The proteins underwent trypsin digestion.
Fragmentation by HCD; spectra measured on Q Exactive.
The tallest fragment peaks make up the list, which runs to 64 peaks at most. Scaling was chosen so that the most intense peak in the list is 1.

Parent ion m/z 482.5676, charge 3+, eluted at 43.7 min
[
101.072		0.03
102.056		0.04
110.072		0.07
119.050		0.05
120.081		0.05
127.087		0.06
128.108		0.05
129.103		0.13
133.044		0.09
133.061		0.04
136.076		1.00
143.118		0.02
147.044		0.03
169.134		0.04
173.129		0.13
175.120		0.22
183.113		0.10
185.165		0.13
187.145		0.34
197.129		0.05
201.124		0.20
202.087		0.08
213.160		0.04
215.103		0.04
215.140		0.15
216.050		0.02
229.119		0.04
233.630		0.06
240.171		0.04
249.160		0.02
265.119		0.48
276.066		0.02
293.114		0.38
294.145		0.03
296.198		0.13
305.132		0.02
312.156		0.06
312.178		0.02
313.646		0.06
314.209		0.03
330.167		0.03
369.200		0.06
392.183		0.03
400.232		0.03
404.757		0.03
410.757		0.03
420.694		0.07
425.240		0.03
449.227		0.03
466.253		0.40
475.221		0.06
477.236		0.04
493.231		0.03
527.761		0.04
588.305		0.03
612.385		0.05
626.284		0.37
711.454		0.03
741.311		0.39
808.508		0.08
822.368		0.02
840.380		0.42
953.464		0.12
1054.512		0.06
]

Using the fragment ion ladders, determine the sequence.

Converting the precursor at m/z 482.5676 (3+) to neutral mass gives 1444.681 Da.

Starting from water plus a proton (19.018), the y series reads from the C-terminus:
y1 175.120: +156.102 = R
y2 312.178: +137.058 = H
y3 369.200: +57.022 = G
y4 466.253: +97.053 = P
y5 626.284: +160.031 = C(+57.02)
y6 741.311: +115.027 = D
y7 840.380: +99.069 = V
y8 953.464: +113.084 = L/I
y9 1054.512: +101.048 = T
Mass difference, last y ion to MH+: 391.18 = residues not identified by this step

b fragments, read from the N-terminus, starting with one proton (1.007):
b2 293.114: +292.107 = perhaps E + Y (order unknown)
b3 392.183: +99.069 = V
b4 493.231: +101.048 = T

So far the sequence reads [292.107]VTLVDC[Carbamidomethyl]PGHR, with masses in place of the unread parts. L = Leu or Ile.

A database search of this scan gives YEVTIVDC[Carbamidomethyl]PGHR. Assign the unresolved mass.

292.107: YE, 292.106 by calculation
Peptide mass: 1444.677 Da (calculated).

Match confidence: 99%
Peak assignments: 102.056 [E immonium]; 110.072 [H immonium]; 133.044 [C(cam) immonium]; 136.076 [Y immonium]; 173.129 [int. VT-CO]; 175.120 [y1]; 183.113 [int. VT-H2O]; 185.165 [int. IV-CO]; 187.145 [int. TI-CO]; 197.129 [int. TI-H2O]; 201.124 [int. VT]; 213.160 [int. IV]; 215.103 [int. VD]; 215.140 [int. TI]; 229.119 [int. EV]; 233.630 [y4++]; 265.119 [a2]; 276.066 [int. DC[Carbamidomethyl]]; 293.114 [b2]; 296.198 [int. VTI-H2O]; 305.132 [y5-NH3++]; 312.156 [int. EVT-H2O]; 312.178 [y2]; 313.646 [y5++]; 314.209 [int. VTI]; 330.167 [int. EVT]; 369.200 [y3]; 392.183 [b3]; 420.694 [y7++]; 449.227 [y4-NH3]; 466.253 [y4]; 475.221 [b4-H2O]; 477.236 [y8++]; 493.231 [b4]; 527.761 [y9++]; 588.305 [b5-H2O]; 626.284 [y5]; 741.311 [y6]; 822.368 [y7-H2O]; 840.380 [y7]; 953.464 [y8]; 1054.512 [y9]